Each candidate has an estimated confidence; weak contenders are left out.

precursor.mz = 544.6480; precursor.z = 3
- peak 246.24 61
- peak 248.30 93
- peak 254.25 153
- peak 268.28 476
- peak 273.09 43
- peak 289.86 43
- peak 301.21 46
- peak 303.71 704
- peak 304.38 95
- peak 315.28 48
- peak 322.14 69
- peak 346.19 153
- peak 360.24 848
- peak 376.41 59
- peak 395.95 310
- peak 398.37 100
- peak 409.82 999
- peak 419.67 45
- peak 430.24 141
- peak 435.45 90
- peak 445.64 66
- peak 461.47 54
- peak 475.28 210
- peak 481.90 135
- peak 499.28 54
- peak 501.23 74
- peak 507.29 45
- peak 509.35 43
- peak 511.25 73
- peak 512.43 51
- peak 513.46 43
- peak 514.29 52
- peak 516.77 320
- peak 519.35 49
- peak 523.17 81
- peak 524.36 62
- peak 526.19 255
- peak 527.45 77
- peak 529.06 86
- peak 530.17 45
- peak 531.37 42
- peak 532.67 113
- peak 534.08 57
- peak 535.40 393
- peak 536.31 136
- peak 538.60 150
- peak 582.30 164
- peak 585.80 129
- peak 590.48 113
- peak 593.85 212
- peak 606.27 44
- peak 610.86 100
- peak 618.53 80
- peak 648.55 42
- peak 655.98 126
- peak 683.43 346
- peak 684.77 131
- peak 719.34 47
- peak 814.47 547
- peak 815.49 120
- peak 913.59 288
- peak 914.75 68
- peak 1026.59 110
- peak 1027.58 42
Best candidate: (+229.16)-APHALVMTFLFR
Confidence: 99%
Alternative assignments: -
Modifications: a TMT 6/10/11-plex tag on the N-terminus; Theoretical neutral mass: 1630.9220 Da; Bonds covered: 10 of 11; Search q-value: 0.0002; Protein match: Peroxisomal membrane protein 4 (PXMP4, Q9Y6I8); Protein positions: 45-56; Observed mass: 1630.922 Da
Fragment assignments: y2 = 322.14 | y3 = 435.45 | y4 = 582.30 | y5 = 683.43 | y6 = 814.47 | y7 = 913.59 | y8 = 1026.59 | b1 = 301.21 | b2 = 398.37 | b3 = 535.40 | b3++ = 268.28 | b4 = 606.27 | b4++ = 303.71 | b5 = 719.34 | b5++ = 360.24 | b6++ = 409.82 | b7++ = 475.28 | b8++ = 526.19 | b10++ = 655.98 | b8-H2O++ = 516.77 | b9-H2O++ = 590.48 | a3 = 507.29 | b3 isotope = 536.31 | y6 isotope = 815.49 | y7 isotope = 914.75 | y8 isotope = 1027.58

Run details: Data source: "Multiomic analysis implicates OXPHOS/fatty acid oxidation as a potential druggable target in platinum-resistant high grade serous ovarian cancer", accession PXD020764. Sample species: Homo sapiens. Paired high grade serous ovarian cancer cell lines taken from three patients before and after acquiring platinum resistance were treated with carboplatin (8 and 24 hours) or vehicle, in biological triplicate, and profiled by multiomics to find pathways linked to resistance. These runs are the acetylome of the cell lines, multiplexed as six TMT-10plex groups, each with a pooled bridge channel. Recorded for this sample: material: cells; health: high grade serous ovarian cancer; extract: acetyl-lysine peptide enrichment (acetylome); multiplexed conditions: cell line pairs (platinum-sensitive and resistant), carboplatin 8 h, 24 h or vehicle, plus bridge channel. Digest: trypsin. MS2 spectra: CID, acquired on Orbitrap Fusion. Low-resolution MS/MS; allow 0.5 m/z on fragment masses.